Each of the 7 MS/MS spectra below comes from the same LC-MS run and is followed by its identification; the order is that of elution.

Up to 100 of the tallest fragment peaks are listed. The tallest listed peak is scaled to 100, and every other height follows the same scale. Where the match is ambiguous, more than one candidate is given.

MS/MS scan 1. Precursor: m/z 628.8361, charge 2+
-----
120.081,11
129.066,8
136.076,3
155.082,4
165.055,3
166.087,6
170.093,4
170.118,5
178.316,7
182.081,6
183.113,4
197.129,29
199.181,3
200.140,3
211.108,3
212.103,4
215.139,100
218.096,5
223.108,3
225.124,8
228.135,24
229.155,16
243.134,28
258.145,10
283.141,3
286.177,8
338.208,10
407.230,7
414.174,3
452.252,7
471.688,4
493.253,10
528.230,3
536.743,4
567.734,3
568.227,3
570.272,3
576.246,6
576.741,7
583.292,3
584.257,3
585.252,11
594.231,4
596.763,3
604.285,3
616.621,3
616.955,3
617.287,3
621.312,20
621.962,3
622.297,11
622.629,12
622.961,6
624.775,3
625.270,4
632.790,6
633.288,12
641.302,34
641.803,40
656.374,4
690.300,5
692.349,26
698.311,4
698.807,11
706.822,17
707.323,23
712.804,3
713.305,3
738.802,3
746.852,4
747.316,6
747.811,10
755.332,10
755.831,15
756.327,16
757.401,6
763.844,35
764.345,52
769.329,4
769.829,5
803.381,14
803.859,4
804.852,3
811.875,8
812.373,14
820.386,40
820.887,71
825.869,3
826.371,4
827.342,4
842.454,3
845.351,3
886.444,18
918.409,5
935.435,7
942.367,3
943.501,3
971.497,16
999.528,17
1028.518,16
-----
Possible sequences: {"SGLLERWEGPL": "90%"}
PTMs: none; Explained intensity: 11%; From protein: Beta-1,4-glucuronyltransferase 1 (B4GAT1, O43505)
Peak annotations:
- y7+, 886.444
- y8+, 999.528
- y2+, 229.155
- b9+, 1028.518
- b8+, 971.497
- b3+, 258.145
- y3+, 286.177
- y6+, 757.401
- b6+, 656.374
- y5-H2O+, 583.292
- b7+, 842.454
- a8+, 943.501

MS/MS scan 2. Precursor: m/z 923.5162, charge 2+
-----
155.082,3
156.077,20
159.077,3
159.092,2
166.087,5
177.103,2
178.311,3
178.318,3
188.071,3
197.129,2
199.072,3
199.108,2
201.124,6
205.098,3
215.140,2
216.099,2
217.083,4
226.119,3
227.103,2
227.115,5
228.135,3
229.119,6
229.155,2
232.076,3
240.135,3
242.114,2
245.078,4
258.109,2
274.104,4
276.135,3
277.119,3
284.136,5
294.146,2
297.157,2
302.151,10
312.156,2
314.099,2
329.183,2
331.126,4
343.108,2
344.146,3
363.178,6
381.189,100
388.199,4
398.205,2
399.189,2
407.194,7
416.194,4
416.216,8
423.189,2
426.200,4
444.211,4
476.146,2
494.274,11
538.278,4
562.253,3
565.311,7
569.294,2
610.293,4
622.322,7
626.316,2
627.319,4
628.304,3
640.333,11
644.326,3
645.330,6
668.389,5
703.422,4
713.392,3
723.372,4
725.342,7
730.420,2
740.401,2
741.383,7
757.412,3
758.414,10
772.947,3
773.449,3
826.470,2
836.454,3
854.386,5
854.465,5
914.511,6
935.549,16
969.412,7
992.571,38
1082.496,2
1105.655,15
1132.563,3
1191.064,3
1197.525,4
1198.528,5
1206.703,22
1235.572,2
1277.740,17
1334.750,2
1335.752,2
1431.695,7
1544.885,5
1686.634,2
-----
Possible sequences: {"(pyro)-QLSEKATLGPAVRPLPW": "99%"}
PTMs: cyclisation to pyroglutamate on the N-terminus; Explained intensity: 39%; From protein: Complement factor D (CFD, P00746)
Peak annotations:
- y9+, 992.571
- y11+, 1206.703
- y12+, 1277.740
- y8+, 935.549
- y10+, 1105.655
- b6+, 640.333
- y4-H2O+, 494.274
- y2+, 302.151
- SEKA internal, 416.216
- b7+, 741.383
- b6-H2O+, 622.322
- precursor-H2O++, 914.511
- y5+, 668.389
- b8+, 854.465
- b15+, 1544.885
- y13++, 703.422
- b7-H2O+, 723.372
- y1+, 205.098
- b8-H2O+, 836.454
- GPA internal, 226.119
- b15++ M+1, 773.449
- b15++, 772.947
- imm. W, 159.092
- a8+, 826.470
- b5+, 569.294
- a2+, 197.129
- b3-H2O+, 294.146
- b3+, 312.156
- EKA internal, 329.183
- b13+ M+1, 1335.752
- b13+, 1334.750
- b4-H2O+, 423.189

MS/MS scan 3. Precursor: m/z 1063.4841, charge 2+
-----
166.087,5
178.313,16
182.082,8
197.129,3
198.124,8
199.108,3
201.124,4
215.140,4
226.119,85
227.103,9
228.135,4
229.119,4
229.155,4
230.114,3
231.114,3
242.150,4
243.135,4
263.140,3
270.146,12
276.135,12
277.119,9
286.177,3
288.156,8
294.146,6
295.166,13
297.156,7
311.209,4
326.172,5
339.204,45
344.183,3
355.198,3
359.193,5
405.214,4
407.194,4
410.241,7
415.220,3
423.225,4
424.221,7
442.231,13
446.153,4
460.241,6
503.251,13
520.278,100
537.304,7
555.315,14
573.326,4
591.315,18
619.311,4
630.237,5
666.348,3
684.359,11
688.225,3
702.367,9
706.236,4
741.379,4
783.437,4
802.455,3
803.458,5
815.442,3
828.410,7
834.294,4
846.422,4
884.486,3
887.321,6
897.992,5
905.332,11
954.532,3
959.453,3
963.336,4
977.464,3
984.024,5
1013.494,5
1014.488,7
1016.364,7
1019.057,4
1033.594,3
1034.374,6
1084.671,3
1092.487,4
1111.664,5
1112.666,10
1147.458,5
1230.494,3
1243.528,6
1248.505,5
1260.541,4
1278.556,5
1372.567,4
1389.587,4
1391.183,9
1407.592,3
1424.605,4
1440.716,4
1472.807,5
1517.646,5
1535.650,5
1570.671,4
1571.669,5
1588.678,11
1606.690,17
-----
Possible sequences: {"SSLATLEGSMDGEEQAPQLY": "99%"}
PTMs: none; Explained intensity: 64%; From protein: Sialidase-1 (NEU1, Q99519)
Peak annotations:
- y4+, 520.278
- PQ internal, 226.119
- PQL internal, 339.204
- y5+, 591.315
- b16+, 1606.690
- b6-H2O+, 555.315
- y4-NH3+, 503.251
- b5-H2O+, 442.231
- y2+, 295.166
- b3-H2O+, 270.146
- b16-H2O+, 1588.678
- b7-H2O+, 684.359
- b7+, 702.367
- y1+, 182.082
- PQ-CO internal, 198.124
- b3+, 288.156
- b9-H2O+, 828.410
- QAP internal, 297.156
- APQL internal, 410.241
- b5+, 460.241
- b4+, 359.193
- b13+, 1278.556
- TLE-H2O internal, 326.172
- b15+, 1535.650
- b15-H2O+, 1517.646
- TL internal, 215.140
- b6+, 573.326
- SL internal, 201.124
- b11+, 1092.487
- QL internal, 242.150
- y3-H2O+, 405.214
- y3+, 423.225
- b9+, 846.422
- LE internal, 243.135
- b14-H2O+, 1389.587
- b13-H2O+, 1260.541
- y13+, 1424.605
- b8-H2O+, 741.379
- b14+, 1407.592
- b10-H2O+, 959.453
- ATLE internal, 415.220
- TLE internal, 344.183
- TL-H2O internal, 197.129
- LAT internal, 286.177
- b10+, 977.464

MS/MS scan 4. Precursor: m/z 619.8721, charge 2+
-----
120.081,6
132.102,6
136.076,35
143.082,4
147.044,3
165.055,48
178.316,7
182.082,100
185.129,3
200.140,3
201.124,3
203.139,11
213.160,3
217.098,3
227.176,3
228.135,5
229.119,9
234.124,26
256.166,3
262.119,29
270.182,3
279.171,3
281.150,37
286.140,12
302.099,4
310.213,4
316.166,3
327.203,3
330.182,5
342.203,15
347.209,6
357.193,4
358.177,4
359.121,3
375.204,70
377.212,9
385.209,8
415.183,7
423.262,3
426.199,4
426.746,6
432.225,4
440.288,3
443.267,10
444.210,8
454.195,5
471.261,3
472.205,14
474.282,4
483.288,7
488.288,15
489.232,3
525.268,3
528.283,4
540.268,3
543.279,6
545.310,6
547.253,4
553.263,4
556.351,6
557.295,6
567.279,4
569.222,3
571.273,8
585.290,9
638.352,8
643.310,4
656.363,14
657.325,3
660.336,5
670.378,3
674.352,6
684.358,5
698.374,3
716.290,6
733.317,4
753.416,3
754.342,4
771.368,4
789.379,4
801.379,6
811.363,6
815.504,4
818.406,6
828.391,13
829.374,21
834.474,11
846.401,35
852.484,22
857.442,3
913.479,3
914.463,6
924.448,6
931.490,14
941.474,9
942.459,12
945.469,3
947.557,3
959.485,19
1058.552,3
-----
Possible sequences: {"QVVLSEPVLAAL": "90%"}
PTMs: none; Explained intensity: 11%; From protein: FRAS1-related extracellular matrix protein 2 (FREM2, Q5SZK8)
Peak annotations:
- b8+, 852.484
- b6+, 656.363
- b8-H2O+, 834.474
- y2+, 203.139
- b6-H2O+, 638.352
- y1+, 132.102
- b2+, 228.135
- b3+, 327.203
- a2+, 200.140
- b4-NH3+, 423.262
- y2-H2O+, 185.129
- b9-H2O+, 947.557
- b4+, 440.288
- y3-H2O+, 256.166
- b7+, 753.416

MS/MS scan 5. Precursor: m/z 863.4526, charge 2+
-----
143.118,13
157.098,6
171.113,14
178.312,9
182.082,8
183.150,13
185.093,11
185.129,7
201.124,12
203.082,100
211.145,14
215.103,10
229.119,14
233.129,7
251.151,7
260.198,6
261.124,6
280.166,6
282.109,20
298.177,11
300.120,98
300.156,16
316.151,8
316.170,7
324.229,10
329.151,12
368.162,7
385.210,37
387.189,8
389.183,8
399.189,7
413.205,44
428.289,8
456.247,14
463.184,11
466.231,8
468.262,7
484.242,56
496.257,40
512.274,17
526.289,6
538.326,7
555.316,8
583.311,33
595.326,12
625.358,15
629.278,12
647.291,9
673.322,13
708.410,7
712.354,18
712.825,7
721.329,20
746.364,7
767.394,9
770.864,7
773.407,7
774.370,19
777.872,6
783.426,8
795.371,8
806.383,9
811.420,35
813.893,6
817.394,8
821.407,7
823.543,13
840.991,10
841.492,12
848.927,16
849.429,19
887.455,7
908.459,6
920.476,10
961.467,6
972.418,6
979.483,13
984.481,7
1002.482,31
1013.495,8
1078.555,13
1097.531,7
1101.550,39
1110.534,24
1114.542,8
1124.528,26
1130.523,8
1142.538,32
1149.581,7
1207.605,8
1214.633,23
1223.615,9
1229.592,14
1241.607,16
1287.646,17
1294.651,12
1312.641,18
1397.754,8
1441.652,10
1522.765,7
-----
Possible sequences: {"VDSPIIVDITKDTFY": "90%"}
PTMs: none; Explained intensity: 14%; From protein: Lysosomal acid glucosylceramidase (GBA1, P04062)
Peak annotations:
- y9+, 1101.550
- y8+, 1002.482
- y10+, 1214.633
- y6+, 774.370
- b5+, 512.274
- b6+, 625.358
- y5+, 673.322
- y2+, 329.151
- b2+, 215.103
- y1+, 182.082
- b13+, 1397.754
- y7+, 887.455
- b4+, 399.189

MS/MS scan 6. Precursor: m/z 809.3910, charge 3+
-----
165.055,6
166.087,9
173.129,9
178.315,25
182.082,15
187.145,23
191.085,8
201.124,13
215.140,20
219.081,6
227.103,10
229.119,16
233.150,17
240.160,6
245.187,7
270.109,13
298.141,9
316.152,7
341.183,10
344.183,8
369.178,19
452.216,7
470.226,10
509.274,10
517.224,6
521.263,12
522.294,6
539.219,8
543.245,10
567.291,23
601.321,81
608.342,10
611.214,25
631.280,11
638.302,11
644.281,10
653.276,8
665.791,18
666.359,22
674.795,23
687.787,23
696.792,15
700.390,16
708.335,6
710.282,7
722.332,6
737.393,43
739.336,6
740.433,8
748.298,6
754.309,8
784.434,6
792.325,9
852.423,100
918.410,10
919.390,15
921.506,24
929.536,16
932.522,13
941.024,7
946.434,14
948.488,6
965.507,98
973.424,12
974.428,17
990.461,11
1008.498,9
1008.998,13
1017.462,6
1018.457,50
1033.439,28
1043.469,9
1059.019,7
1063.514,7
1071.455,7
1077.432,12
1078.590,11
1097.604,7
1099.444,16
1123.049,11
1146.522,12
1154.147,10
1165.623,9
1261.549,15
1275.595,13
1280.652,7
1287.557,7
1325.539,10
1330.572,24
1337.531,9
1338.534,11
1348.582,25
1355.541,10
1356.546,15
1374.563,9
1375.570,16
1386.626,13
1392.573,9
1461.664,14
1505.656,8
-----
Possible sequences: {"SMDNNRSLDLDSIIDAVRTQY": "99%"}
PTMs: none; Explained intensity: 40%; From protein: Keratin, type II cytoskeletal 1b (KRT77, Q7Z794)
Peak annotations:
- y7+, 852.423
- y8+, 965.507
- y6+, 737.393
- b9+, 1033.439
- b12+, 1348.582
- b12-H2O+, 1330.572
- y4+, 567.291
- b12++, 674.795
- y5+, 666.359
- b12-H2O++, 665.791
- y1+, 182.082
- b11+, 1261.549
- b13+, 1461.664
- b18++ M+1, 1008.998
- b10+, 1146.522
- b20++, 1123.049
- y9+, 1078.590
- b11++, 631.280
- b8+, 918.410
- b18++, 1008.498
- SLD-H2O internal, 298.141
- y10+, 1165.623
- a2+, 191.085
- SLD internal, 316.152
- y11+, 1280.652
- b19++, 1059.019
- b13-H2O++, 722.332
- b9++, 517.224
- y8-NH3+, 948.488
- b2+, 219.081

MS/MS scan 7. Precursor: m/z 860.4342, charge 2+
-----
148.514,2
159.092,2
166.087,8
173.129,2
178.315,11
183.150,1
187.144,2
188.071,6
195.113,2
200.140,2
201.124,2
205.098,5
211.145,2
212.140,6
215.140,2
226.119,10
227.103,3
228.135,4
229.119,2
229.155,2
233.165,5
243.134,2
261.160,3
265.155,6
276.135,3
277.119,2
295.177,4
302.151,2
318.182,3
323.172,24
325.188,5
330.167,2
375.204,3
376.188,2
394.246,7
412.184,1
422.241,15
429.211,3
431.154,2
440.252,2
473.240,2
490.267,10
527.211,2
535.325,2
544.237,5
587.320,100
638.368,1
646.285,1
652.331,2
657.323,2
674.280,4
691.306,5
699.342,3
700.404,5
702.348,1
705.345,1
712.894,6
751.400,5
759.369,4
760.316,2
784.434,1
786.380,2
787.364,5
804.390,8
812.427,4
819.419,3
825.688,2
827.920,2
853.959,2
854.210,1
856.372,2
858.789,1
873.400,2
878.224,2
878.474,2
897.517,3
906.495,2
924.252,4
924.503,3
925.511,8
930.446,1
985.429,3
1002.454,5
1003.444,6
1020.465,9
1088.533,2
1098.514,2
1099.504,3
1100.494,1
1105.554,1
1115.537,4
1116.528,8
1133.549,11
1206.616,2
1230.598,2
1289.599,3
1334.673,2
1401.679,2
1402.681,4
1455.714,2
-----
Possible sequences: {"FLDSNNISELPPQVF": "99%"}
PTMs: none; Explained intensity: 65%; From protein: Carboxypeptidase N subunit 2 (CPN2, P22792)
Peak annotations:
- y5+, 587.320
- PPQ internal, 323.172
- PPQV internal, 422.241
- b10+, 1133.549
- y4+, 490.267
- PQ internal, 226.119
- b9+, 1020.465
- y1+, 166.087
- b7+, 804.390
- b10-NH3+, 1116.528
- y2+, 265.155
- b9-NH3+, 1003.444
- y6+, 700.404
- b6+, 691.306
- b7-NH3+, 787.364
- a2+, 233.165
- b9-H2O+, 1002.454
- PQV internal, 325.188
- b6-NH3+, 674.280
- NI internal, 228.135
- b10-H2O+, 1115.537
- y7-NH3+, 812.427
- b2+, 261.160
- y3-H2O+, 375.204
- SNNI internal, 429.211
- IS internal, 201.124
- b3+, 376.188
- EL-CO internal, 215.140
- y4-NH3+, 473.240
- LD internal, 229.119
- b13+, 1455.714
- NI-CO internal, 200.140
- b7-H2O+, 786.380
- PP internal, 195.113
- IS-CO internal, 173.129
- DSNN internal, 431.154
- b11+, 1230.598
- EL internal, 243.134
- ISE internal, 330.167
- LP internal, 211.145
- LP-CO internal, 183.150
- a10+, 1105.554

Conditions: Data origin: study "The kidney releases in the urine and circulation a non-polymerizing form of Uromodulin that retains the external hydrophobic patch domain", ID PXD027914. Sample: Homo sapiens. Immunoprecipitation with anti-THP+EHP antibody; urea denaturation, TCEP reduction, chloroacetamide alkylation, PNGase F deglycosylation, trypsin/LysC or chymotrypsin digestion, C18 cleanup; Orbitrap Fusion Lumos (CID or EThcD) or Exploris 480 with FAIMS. Conditions of this sample: method: Orbitrap Fusion Lumos, chymotrypsin digest, EThcD. Proteins were cut into peptides with chymotrypsin. Fragmentation: HCD.